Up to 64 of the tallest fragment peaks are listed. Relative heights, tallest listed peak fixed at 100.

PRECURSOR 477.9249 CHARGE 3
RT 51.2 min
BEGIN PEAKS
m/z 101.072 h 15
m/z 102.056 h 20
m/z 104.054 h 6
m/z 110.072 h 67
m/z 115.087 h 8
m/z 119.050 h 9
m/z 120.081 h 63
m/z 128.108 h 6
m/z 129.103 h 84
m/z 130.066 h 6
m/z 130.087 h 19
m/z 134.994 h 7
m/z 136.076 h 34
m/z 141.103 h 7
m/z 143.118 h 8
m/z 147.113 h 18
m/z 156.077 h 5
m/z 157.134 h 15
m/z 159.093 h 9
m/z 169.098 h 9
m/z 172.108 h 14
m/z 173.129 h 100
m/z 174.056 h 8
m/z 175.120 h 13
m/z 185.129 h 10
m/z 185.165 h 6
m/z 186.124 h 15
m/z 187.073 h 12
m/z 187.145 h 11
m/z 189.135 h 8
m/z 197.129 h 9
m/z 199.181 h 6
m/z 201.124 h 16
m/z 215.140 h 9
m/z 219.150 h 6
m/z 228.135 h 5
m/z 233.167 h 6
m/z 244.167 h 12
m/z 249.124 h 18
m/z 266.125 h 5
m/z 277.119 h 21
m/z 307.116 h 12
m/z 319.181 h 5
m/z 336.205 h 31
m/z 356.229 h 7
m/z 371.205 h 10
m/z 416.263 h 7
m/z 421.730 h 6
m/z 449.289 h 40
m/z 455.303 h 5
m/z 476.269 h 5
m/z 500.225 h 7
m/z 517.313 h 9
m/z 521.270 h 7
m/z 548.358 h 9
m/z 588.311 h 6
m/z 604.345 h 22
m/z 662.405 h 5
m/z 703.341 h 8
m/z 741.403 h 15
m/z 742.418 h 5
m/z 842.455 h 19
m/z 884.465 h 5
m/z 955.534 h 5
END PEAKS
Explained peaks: 102.06 -> imm E | 110.07 -> imm H | 120.08 -> imm F | 172.11 -> y1-NH3 | 173.13 -> a2 | 189.14 -> y1 | 201.12 -> b2 | 371.21 -> y7²⁺ | 421.73 -> y8²⁺ | 517.31 -> y5 | 604.35 -> y6 | 741.40 -> y7 | 842.46 -> y8 | 955.53 -> y9
Possible identities:
- TVFEITHSSLGAR[Methyl] (prob. 75%)
- none of these (prob. 25%)
Observed mass: 1430.753 Da

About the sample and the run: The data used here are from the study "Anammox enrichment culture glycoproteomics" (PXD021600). Organisms in this study: Candidatus Kuenenia stuttgartensis and Candidatus Brocadia sapporoensis. Sample conditions: material: enrichment culture biomass. Enzyme: trypsin. Spectra were acquired by HCD fragmentation; the instrument was Q Exactive.